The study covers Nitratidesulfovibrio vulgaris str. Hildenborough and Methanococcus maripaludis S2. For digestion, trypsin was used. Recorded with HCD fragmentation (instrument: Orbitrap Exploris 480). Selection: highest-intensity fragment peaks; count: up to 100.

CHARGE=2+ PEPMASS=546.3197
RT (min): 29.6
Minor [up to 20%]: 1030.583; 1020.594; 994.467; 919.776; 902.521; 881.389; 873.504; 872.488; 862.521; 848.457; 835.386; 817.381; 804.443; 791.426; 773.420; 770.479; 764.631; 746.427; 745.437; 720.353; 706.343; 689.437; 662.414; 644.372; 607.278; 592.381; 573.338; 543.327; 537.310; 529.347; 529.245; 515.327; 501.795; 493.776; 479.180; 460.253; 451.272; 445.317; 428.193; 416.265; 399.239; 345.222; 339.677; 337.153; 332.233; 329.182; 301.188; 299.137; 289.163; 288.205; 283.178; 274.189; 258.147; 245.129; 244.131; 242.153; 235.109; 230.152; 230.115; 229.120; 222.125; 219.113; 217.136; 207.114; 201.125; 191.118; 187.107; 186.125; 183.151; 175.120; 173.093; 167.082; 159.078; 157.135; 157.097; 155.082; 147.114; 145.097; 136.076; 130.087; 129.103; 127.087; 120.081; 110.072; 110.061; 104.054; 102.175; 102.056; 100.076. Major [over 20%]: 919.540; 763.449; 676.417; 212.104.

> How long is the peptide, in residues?
Peptide length = 10 residues.

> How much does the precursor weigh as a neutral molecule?
Taking the proton mass 1.00728 off the m/z and then multiplying by 2 gives 1090.625 Da.

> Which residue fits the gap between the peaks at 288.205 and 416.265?
Observed 128.060, residue mass 128.059, matched to glutamine (Q).

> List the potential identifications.
ATGVSFIQLR (high, 99%)

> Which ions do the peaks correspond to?
120.081  F immonium
129.103  GV-CO internal
145.097  a2
155.082  b2-H2O
157.097  GV internal
159.078  TG internal
173.093  b2
175.120  y1
187.107  VS internal
207.114  SF-CO internal
212.104  b3-H2O
230.115  b3
235.109  SF internal
242.153  IQ internal
244.131  GVS internal
258.147  TGV internal
288.205  y2
301.188  a4
329.182  b4
399.239  y3-NH3
416.265  y3
451.272  y8-H2O²⁺
501.795  y9-H2O²⁺
529.347  y4
537.310  parent-H2O²⁺
676.417  y5
745.437  y6-H2O
746.427  y6-NH3
763.449  y6
862.521  y7
902.521  y8-NH3
919.540  y8
1020.594  y9
Likely interfering peptide: DLKEGYEIPFLGKK (3+, m/z 546.31): y1 147.114, b2 229.120, y3 332.233, y4 445.317, y5 592.381, y6 689.437, b6 706.343, b7 835.386